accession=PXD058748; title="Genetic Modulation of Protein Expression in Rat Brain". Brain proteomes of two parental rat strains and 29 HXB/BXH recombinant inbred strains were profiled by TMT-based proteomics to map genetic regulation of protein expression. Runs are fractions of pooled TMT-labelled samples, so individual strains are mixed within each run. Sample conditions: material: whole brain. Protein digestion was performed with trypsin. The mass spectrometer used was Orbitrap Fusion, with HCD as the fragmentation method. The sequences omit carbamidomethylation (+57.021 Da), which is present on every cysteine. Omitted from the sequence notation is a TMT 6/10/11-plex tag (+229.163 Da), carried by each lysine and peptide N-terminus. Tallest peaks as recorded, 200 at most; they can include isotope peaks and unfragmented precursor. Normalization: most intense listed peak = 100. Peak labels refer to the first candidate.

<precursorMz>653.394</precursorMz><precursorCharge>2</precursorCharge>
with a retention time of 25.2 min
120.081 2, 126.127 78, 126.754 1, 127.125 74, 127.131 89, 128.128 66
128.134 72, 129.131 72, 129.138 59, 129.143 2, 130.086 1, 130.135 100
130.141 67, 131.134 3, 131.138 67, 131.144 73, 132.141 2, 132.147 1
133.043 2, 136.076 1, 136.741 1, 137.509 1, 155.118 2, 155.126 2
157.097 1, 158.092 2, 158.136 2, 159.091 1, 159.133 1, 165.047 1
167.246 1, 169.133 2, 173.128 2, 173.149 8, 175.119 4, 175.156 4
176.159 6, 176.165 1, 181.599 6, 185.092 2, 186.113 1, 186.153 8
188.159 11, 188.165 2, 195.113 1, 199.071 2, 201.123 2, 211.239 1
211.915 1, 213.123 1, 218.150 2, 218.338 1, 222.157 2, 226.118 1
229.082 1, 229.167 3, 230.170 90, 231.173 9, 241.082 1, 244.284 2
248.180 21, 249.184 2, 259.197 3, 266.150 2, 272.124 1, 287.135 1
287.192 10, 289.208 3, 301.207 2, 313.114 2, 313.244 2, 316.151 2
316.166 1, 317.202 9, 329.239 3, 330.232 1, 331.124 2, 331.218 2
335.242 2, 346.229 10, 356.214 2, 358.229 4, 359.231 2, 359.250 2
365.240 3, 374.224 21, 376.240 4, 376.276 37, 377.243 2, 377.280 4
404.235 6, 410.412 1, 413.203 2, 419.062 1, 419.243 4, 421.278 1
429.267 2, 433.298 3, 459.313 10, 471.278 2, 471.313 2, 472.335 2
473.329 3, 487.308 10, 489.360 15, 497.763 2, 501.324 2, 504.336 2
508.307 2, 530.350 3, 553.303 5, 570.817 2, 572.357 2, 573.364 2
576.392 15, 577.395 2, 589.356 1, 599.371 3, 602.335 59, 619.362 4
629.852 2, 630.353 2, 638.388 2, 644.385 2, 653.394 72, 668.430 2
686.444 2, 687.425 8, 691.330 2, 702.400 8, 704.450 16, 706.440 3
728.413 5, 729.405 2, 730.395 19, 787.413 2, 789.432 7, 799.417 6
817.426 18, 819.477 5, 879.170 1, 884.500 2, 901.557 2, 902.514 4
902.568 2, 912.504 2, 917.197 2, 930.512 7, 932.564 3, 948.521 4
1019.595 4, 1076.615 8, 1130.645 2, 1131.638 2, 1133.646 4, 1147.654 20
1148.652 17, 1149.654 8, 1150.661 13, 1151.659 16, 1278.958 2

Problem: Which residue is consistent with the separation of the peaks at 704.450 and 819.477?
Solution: Difference 115.027, in line with aspartate (D) (residue mass 115.027).

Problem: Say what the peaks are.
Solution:
reporter ion: 126.127
reporter ion: 127.125
reporter ion: 127.131
reporter ion: 128.128
reporter ion: 128.134
reporter ion: 129.131
reporter ion: 129.138
reporter ion: 129.143
reporter ion: 130.135
reporter ion: 130.141
reporter ion: 131.134
reporter ion: 131.138
reporter ion: 131.144
reporter ion isotope: 132.141
reporter ion isotope: 132.147
internal SL-CO: 173.128
internal SL: 201.123
tag ion: 230.170
tag ion isotope: 231.173
a1: 259.197
b1: 287.192
internal DQS-H2O: 313.114
internal SLD: 316.151
internal DQS: 331.124
a2: 346.229
b2-H2O: 356.214
y1-NH3: 359.250
b2: 374.224
y1: 376.276
y1 isotope: 377.280
a3: 459.313
y2-NH3: 472.335
b3: 487.308
y2: 489.360
y3: 576.392
y3 isotope: 577.395
b4: 602.335
precursor-H2O++: 644.385
precursor++: 653.394
y4-H2O: 686.444
y4-NH3: 687.425
a5: 702.400
y4: 704.450
b5: 730.395
a6: 789.432
b6-H2O: 799.417
b6: 817.426
y5: 819.477
a7: 902.514
b7-H2O: 912.504
b7: 930.512
y6: 932.564
y7: 1019.595

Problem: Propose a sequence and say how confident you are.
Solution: GSLDQSLK (prob. 99%)

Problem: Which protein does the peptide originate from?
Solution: Nucleoporin NUP188 (Nup188, F1LRC6), residues 1053 to 1060.

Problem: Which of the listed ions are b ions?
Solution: b1, b2, b3, b4, b5, b6 and b7.

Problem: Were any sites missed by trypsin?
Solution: Zero.

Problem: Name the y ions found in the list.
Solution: y1, y2, y3, y4, y5, y6 and y7.